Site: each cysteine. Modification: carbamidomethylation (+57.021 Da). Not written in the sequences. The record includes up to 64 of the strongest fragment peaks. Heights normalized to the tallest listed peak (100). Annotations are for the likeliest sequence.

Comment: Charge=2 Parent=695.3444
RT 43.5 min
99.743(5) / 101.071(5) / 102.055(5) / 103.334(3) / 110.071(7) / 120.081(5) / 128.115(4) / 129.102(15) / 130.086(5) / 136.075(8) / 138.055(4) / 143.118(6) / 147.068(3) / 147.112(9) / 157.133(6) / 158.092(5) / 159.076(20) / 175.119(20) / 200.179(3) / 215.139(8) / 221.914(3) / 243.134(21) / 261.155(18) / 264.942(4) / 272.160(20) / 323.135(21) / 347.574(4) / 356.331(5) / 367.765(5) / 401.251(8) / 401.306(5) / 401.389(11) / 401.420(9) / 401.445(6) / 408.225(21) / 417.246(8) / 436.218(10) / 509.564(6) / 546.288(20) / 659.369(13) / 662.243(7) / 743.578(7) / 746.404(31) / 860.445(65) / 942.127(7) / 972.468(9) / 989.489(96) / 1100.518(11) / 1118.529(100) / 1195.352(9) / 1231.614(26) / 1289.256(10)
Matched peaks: 175.119 (y1), 417.246 (y3), 546.288 (y4), 659.369 (y5), 746.404 (y6), 860.445 (y7), 989.489 (y8), 1118.529 (y9), 1231.614 (y10), 159.076 (b2), 272.160 (b3), 158.092 (y1-17), 972.468 (y8-17), 1100.518 (y9-18), 215.139 (LE-28 internal), 243.134 (LE internal), 102.055 (immonium E)
Proposed sequence: SALEENSIELER
Match probability: 99%
Other contenders: -
Calculated mass: 1388.6783 Da
Matched intensity: 64%
Order not fixed by the main ion series: S1-A2, L10-E11

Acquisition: The sample was taken from Schistosoma mansoni. Conditions of this sample: material: esophageal fragment of adult worm; time: adult, 45 days after mouse infection. enzyme=trypsin. The data come from Q Exactive HF.